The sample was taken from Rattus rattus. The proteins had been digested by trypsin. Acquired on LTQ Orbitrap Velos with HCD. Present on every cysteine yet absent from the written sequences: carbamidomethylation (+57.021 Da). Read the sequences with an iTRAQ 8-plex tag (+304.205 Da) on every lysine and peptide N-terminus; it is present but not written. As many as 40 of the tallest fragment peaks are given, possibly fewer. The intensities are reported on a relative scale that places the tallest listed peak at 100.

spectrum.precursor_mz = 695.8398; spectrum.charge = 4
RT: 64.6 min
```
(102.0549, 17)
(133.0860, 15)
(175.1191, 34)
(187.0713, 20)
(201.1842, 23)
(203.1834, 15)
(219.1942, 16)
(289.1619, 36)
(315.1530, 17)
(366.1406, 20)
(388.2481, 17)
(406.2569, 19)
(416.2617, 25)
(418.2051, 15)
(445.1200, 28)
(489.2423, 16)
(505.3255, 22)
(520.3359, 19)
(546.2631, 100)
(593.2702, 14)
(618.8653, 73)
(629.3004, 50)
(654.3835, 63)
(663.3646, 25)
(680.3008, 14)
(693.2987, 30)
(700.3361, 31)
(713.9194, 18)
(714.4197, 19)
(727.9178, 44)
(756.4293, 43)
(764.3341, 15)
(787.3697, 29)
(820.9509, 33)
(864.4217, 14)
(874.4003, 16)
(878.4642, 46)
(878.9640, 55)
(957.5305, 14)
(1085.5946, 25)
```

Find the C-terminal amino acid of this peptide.
R, arginine.

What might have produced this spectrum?
TVLAIRYDAFGEDSSSAM[+15.9949]GAENR
Confidence in the match: 0.99

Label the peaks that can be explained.
imm E 102.0549, y1 175.1191, internal DA 187.0713, y2 289.1619, b1 406.2569, y3 418.2051, y4 489.2423, b2 505.3255, y5 546.2631, b8++ 618.8653, y6-CH4SO 629.3004, b9++ 654.3835, y6 693.2987, y7-CH4SO 700.3361, b10++ 727.9178, b11++ 756.4293, y7 764.3341, y8-CH4SO 787.3697, b12++ 820.9509, y9-CH4SO 874.4003, b13++ 878.4642, b13++ iso1 878.9640

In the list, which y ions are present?
y1, y2, y3, y4, y5, y6 and y7.

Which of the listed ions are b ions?
b1, b2, b8, b9, b10, b11, b12 and b13.